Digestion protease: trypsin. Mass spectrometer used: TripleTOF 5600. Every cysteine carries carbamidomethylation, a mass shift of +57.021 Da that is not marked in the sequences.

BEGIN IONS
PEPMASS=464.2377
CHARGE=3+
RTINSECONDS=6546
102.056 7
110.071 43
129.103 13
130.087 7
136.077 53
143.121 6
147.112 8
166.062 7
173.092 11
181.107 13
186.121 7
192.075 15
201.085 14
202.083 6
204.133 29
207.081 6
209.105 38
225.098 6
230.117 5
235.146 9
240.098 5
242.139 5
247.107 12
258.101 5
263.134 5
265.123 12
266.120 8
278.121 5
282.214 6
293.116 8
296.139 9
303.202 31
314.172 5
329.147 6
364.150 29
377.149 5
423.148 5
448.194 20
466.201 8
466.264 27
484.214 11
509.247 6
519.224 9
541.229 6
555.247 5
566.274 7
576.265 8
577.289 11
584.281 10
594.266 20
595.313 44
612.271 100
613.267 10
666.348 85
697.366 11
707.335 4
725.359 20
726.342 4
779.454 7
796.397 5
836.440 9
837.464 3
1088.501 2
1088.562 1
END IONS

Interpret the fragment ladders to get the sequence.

With a charge of 3+, the precursor at m/z 464.2377 amounts to 1389.691 Da as a neutral molecule.

Stepping through the y ions from the C-terminus, beginning from water plus a proton (19.018):
y1 147.112: +128.094 = K
y2 204.133: +57.021 = G
y3 303.202: +99.069 = V
y4 466.264: +163.062 = Y
y5 595.313: +129.049 = E
y6 666.348: +71.035 = A
y8 836.440: +170.092 = a gap that could be A + V, or G + L/I
How far from the last y ion to MH+? 554.26 = a gap, not read here

b ladder, starting at 1.007 for a proton, read from the N-terminus:
b2 209.105: +208.098 = a gap that could be A + H
b3 296.139: +87.034 = S
b5 484.214: +188.075 = a gap that could be G + M, or S + T
b6 555.247: +71.033 = A
b7 612.271: +57.024 = G
b8 725.359: +113.088 = L/I
b9 796.397: +71.038 = A
b11 1088.501: +292.104 = a gap that could be E + Y
Between the last b ion and the whole peptide (MH+ - H2O): 284.19 = a gap that could be K + R

What the steps support is [208.098]S[188.075]AGLAEYVGK; they leave the rest open. Leu and Ile weigh the same, so both are written L.

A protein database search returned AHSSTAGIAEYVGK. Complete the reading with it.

The gap of 208.098 is AH, calculated 208.096.
The gap of 188.075 is ST, calculated 188.080.
Its calculated mass is 1389.689 Da, and the precursor gives 1389.691.

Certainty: confident
Ions assigned:
m/z 147.11: y(1)
m/z 204.13: y(2)
m/z 303.20: y(3)
m/z 466.26: y(4)
m/z 595.31: y(5)
m/z 666.35: y(6)
m/z 836.44: y(8)
m/z 209.11: b(2)
m/z 296.14: b(3)
m/z 484.21: b(5)
m/z 555.25: b(6)
m/z 612.27: b(7)
m/z 725.36: b(8)
m/z 796.40: b(9)
m/z 1088.50: b(11)
m/z 129.10: y(1)-H2O
m/z 130.09: y(1)-NH3
m/z 577.29: y(5)-H2O
m/z 278.12: b(3)-H2O
m/z 466.20: b(5)-H2O
m/z 594.27: b(7)-H2O
m/z 707.34: b(8)-H2O
m/z 181.11: a(2)
m/z 584.28: a(7)
m/z 697.37: a(8)
m/z 173.09: int(TA)
m/z 201.09: int(AE)
m/z 225.10: int(HS)
m/z 314.17: int(IAE)
m/z 364.15: int(AEY)
m/z 102.06: Imm-E
m/z 110.07: Imm-H
m/z 136.08: Imm-Y